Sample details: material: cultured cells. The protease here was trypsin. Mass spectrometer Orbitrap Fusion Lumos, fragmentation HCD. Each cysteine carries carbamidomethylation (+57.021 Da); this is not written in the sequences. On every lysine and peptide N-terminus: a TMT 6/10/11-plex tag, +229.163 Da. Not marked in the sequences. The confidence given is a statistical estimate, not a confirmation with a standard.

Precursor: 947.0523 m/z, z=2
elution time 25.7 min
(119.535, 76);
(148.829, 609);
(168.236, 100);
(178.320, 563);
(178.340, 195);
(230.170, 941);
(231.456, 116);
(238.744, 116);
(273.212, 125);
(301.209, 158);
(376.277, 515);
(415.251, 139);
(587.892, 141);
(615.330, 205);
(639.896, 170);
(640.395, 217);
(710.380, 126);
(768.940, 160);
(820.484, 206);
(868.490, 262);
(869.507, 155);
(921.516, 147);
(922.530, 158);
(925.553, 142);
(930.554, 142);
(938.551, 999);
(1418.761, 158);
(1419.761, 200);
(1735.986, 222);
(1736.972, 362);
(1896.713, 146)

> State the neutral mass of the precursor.
Evaluating 2 × (m/z − 1.00728) gives 1892.090 Da.

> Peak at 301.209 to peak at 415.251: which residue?
Measured gap 114.042 versus residue mass 114.043: a match to asparagine (N).

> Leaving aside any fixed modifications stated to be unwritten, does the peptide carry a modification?
No modification to report.

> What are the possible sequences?
ANAEKTSGSNVK
How sure: 0.99

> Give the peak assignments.
376.277 = y1; 820.484 = y6; 921.516 = y7; 639.896 = y8 2+; 301.209 = b1; 415.251 = b2; 615.330 = b4; 1418.761 = b10; 273.212 = a1; 938.551 = precursor-NH3 2+; 230.170 = cleaved tag; 640.395 = y8 2+ M+1; 1419.761 = b10 M+1

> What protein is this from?
ATP synthase F(1) complex subunit epsilon, mitochondrial (ATP5F1E, P56381), residues 33 to 44.

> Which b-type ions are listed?
b1, b2, b4 and b10.